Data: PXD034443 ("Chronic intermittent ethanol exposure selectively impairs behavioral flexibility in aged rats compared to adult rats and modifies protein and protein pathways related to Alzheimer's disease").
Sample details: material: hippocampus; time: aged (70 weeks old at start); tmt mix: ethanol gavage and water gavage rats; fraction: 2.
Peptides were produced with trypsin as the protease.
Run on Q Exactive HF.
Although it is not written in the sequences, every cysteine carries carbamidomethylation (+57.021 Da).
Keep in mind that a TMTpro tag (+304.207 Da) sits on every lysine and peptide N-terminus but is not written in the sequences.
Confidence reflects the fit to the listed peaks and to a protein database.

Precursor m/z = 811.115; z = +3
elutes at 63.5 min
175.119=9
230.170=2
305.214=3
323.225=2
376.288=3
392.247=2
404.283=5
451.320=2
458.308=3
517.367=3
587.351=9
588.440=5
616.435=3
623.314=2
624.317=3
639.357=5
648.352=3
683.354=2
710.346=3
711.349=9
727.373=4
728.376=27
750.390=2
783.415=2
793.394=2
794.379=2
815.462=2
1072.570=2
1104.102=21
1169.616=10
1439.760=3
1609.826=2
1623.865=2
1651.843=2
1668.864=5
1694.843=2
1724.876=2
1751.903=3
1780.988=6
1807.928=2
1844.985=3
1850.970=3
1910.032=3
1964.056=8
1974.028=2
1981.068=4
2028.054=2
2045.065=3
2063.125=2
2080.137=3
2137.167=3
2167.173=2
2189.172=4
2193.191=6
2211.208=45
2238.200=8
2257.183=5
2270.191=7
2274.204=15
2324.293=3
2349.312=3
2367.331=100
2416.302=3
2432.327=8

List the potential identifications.
VLVM[Oxidation]GATNRPQELDEAVLR (confident, 99%)

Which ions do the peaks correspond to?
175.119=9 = y(1)
230.170=2 = unassigned
305.214=3 = tag ion
323.225=2 = unassigned
376.288=3 = a(1)
392.247=2 = unassigned
404.283=5 = b(1)
451.320=2 = unassigned
458.308=3 = y(4)
517.367=3 = b(2)
587.351=9 = y(5)
588.440=5 = a(3)
616.435=3 = b(3)
623.314=2 = unassigned
624.317=3 = unassigned
639.357=5 = unassigned
648.352=3 = unassigned
683.354=2 = unassigned
710.346=3 = unassigned
711.349=9 = unassigned
727.373=4 = unassigned
728.376=27 = unassigned
750.390=2 = unassigned
783.415=2 = unassigned
793.394=2 = unassigned
794.379=2 = unassigned
815.462=2 = y(7)
1072.570=2 = y(9)
1104.102=21 = unassigned
1169.616=10 = y(10)
1439.760=3 = y(12)
1609.826=2 = unassigned
1623.865=2 = unassigned
1651.843=2 = y(15)-NH3
1668.864=5 = y(15)
1694.843=2 = unassigned
1724.876=2 = unassigned
1751.903=3 = y(16)-CH4SO
1780.988=6 = b(14)-CH4SO
1807.928=2 = unassigned
1844.985=3 = b(14)
1850.970=3 = y(17)-CH4SO
1910.032=3 = b(15)-CH4SO
1964.056=8 = y(18)-CH4SO
1974.028=2 = b(15)
1981.068=4 = b(16)-CH4SO
2028.054=2 = y(18)
2045.065=3 = b(16)
2063.125=2 = unassigned
2080.137=3 = b(17)-CH4SO
2137.167=3 = unassigned
2167.173=2 = unassigned
2189.172=4 = unassigned
2193.191=6 = unassigned
2211.208=45 = unassigned
2238.200=8 = unassigned
2257.183=5 = unassigned
2270.191=7 = unassigned
2274.204=15 = unassigned
2324.293=3 = unassigned
2349.312=3 = unassigned
2367.331=100 = unassigned
2416.302=3 = unassigned
2432.327=8 = unassigned

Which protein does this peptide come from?
Spastin (Spast, B2RYN7), residues 445 to 463 (not unique: other genes encoding it, 1).

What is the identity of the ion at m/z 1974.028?
Peak at m/z 1974.028, assigned b(15): the first 15 residues (VLVMGATNRPQELDE), charge 1+.

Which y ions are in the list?
y1, y4, y5, y7, y9, y10, y12, y15 and y18.

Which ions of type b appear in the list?
b1, b2, b3, b14, b15 and b16.